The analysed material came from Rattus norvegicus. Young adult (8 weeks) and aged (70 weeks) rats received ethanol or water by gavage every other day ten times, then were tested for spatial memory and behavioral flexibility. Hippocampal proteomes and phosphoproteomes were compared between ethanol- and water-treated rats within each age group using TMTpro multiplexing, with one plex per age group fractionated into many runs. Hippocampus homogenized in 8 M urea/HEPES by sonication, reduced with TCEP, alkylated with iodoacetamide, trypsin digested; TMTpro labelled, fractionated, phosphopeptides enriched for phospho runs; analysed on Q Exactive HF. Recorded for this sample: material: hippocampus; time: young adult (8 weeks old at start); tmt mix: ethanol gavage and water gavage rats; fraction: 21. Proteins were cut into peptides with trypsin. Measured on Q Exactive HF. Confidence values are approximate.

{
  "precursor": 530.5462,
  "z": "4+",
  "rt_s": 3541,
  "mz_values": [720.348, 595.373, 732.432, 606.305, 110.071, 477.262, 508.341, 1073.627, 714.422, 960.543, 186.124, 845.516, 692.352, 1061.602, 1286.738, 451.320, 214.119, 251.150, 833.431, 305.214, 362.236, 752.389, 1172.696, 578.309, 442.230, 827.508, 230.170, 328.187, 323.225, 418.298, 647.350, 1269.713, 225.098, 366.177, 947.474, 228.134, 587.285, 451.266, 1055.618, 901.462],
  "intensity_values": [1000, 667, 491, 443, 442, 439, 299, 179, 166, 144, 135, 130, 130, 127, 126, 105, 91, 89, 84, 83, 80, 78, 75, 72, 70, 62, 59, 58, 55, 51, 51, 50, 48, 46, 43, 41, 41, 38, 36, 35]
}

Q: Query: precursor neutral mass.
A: The m/z less the proton mass (1.00728), all multiplied by 4, is 2118.156 Da.

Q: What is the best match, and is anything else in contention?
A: [TMTpro]-GDENINVLDLHSGK[TMTpro] (prob. 99%)

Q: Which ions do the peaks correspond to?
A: [(110.07, "imm. H"), (186.12, "int NV-CO"), (214.12, "int NV"), (225.10, "int HS"), (228.13, "int NI"), (251.15, "int LH"), (305.21, "cleaved tag"), (328.19, "int VLD"), (362.24, "b1"), (366.18, "int DLH"), (442.23, "int NVLD"), (451.32, "y1"), (477.26, "b2"), (508.34, "y2"), (578.31, "a3"), (595.37, "y3"), (606.31, "b3"), (692.35, "a4"), (714.42, "y4-H2O"), (720.35, "b4"), (732.43, "y4"), (827.51, "y5-H2O"), (833.43, "b5"), (845.52, "y5"), (947.47, "b6"), (960.54, "y6"), (1055.62, "y7-H2O"), (1073.63, "y7"), (1172.70, "y8"), (1269.71, "y9-NH3"), (1286.74, "y9")]

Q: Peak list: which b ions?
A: b1, b2, b3, b4, b5 and b6.

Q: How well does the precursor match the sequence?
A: Error in ppm: -0.4 (calculated m/z 530.5464).

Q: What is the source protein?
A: NACHT and WD repeat domain containing 2 (Nwd2, A0A0G2JZT1), residues 1556 to 1569.

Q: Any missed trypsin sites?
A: Missed sites: 0.